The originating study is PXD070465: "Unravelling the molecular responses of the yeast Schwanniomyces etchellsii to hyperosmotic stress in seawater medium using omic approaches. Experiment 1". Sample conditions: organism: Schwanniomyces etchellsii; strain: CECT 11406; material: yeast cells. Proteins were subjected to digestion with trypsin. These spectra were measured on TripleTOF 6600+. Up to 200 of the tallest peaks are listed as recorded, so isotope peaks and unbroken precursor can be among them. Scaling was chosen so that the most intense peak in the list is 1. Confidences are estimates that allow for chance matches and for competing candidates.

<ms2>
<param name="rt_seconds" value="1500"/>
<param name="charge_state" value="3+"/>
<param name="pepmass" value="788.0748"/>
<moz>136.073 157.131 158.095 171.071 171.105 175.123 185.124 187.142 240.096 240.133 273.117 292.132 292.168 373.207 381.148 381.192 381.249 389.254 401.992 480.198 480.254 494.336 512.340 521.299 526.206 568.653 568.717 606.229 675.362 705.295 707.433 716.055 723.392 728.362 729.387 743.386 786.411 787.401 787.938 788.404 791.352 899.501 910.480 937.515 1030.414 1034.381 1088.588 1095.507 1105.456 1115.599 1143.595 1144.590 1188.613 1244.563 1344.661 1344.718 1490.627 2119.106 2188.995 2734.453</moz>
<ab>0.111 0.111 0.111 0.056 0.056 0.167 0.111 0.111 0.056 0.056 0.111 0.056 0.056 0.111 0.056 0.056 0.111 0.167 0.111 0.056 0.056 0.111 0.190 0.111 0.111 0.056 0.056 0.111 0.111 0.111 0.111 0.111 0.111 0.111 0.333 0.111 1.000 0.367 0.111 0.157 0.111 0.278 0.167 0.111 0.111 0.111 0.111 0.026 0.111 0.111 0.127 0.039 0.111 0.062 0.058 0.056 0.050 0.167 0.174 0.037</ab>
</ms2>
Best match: ALITISANSTTDSSTIGPNELTR
How sure: 90%
Calculated mass: 2361.2023 Da | Error: +0.1 ppm | Intensity explained: 37% | Bonds covered: 6 of 22 | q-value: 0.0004 | Residues the ladder does not order: A1-I5, S6-D12, S13-T15, P18-E20, L21-R23
Assigned peaks:
389.254: y3+
729.387: y6+
786.411: y7+
899.501: y8+
512.340: b5+
1188.613: b12+
158.095: y1-NH3+
381.249: b4-H2O+
494.336: b5-H2O+
1344.661: b14-H2O+
157.131: a2+
273.117: internal-SAN
373.207: internal-TISA